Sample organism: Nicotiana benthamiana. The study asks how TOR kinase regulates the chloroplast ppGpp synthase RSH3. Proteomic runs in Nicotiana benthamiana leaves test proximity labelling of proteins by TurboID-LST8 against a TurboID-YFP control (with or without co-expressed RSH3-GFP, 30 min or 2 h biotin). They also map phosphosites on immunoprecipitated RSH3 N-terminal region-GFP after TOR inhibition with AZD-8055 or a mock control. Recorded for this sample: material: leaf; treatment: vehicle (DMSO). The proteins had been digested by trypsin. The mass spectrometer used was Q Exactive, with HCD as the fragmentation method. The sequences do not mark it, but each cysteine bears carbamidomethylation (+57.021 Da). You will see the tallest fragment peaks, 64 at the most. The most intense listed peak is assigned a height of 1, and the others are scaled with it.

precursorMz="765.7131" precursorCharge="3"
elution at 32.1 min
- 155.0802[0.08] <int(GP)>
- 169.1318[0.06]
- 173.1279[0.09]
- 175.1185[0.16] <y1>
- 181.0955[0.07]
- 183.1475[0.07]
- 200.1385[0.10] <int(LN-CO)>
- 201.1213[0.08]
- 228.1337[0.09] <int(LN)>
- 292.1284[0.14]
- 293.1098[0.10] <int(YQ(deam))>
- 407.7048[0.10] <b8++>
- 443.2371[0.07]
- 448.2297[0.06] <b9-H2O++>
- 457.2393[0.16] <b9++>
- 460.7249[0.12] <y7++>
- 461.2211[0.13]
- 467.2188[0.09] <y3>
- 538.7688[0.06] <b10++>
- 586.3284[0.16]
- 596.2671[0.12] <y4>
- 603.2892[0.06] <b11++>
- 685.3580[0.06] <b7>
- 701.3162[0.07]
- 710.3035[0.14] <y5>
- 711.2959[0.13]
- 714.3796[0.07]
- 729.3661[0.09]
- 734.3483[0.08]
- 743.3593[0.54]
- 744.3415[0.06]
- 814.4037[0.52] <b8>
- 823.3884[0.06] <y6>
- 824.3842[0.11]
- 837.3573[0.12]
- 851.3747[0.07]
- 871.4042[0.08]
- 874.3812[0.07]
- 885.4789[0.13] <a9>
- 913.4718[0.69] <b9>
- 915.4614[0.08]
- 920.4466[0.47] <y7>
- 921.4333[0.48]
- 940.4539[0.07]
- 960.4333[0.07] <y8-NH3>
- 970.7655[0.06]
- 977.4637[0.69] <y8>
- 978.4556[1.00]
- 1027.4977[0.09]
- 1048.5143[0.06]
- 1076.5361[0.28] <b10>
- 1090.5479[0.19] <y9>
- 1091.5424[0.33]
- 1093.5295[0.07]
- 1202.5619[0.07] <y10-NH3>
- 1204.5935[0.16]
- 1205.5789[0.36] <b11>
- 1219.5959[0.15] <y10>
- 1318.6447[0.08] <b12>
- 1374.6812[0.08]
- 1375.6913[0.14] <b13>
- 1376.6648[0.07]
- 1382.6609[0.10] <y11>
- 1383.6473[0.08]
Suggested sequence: LGRTGAEEVYQ(deam)LGPLNEYER
Conf.: 0.98
Other possibilities: nothing close
Modifications: deamidation on Q11
Mass error: -0.2 ppm
Share of listed intensity explained: 53%
Observed mass: 2294.117 Da
Residues the ladder does not order: L1-E7, Y18-E19